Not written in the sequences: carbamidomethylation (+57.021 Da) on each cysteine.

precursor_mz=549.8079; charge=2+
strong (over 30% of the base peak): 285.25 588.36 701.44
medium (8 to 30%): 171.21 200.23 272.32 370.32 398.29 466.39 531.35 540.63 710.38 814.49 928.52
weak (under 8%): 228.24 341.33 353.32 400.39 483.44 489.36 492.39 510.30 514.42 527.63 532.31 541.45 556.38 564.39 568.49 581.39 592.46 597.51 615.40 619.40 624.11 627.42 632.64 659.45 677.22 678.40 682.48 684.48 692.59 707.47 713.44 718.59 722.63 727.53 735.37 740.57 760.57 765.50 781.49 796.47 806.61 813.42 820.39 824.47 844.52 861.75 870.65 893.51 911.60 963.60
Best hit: GINILGMQPR (confidence 99%)
Molecular formula: C47H83N15O13S | Mass error: -0.3 ppm | Explained intensity: 60% | Order not shown by the fragments: G1-I2, P9-R10
Fragment annotation: 272.32 y2 | 400.39 y3 | 531.35 y4 | 588.36 y5 | 701.44 y6 | 814.49 y7 | 928.52 y8 | 171.21 b2 | 285.25 b3 | 398.29 b4 | 568.49 b6 | 684.48 y6-NH3 | 796.47 y7-H2O | 911.60 y8-NH3 | 682.48 b7-NH3 | 370.32 a4 | 483.44 a5 | 540.63 p-H2O(2+) | 532.31 y4 M+1

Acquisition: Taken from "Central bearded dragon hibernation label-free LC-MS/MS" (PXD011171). Derived from Pogona vitticeps. The proteins underwent trypsin digestion. The peptides were measured on Orbitrap Fusion Lumos. The fragment scans are low resolution (about ±0.5 m/z).